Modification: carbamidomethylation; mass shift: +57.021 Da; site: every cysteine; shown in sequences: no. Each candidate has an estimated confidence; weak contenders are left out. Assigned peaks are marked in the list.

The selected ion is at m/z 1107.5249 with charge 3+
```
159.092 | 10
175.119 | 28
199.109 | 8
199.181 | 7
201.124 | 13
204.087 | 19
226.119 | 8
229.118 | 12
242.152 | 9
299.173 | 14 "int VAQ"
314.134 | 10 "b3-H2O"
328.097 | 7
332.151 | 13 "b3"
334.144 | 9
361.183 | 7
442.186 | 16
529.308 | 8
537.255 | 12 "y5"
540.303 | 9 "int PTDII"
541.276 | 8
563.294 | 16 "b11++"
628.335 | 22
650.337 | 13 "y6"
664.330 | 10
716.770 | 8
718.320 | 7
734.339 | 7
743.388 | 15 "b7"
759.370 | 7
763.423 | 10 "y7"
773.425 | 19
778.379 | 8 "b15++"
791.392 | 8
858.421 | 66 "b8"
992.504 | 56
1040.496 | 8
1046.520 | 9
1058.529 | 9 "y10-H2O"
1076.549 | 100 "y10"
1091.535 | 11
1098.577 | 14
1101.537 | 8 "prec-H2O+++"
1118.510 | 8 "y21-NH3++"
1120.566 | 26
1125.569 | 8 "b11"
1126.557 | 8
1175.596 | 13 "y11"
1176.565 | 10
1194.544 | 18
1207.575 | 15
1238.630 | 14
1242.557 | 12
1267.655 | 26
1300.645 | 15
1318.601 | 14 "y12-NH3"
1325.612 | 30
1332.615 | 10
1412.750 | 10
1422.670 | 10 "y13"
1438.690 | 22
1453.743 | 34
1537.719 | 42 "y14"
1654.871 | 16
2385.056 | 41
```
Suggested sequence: GHHVAQLDPLGIMDADLDSCVPTDIITSSDK
P(correct): 0.90
Alternative assignments: none in contention
PTMs: only the fixed ones
Monoisotopic mass: 3319.5701 Da
Precursor mass error: -5.2 ppm
Bonds covered: 12 of 30
Source protein: 2-oxoglutarate dehydrogenase complex component E1 (ogdha, A0A8M2BJT5)
Protein's organism: Danio rerio
Stretches of unproven order: G1-H3, V4-L7, P9-G11, I12-A15, D16-L17, S19-C20, P22-D24, T27-K31

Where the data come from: Sample source (organism): Danio rerio. Recorded for this sample: material: regenerating mandible tissue. The digestion used trypsin. Tandem mass spectra were obtained on Q Exactive HF. These are deconvoluted peaks, so an ion of higher charge, the precursor included, can appear at its 1+ m/z.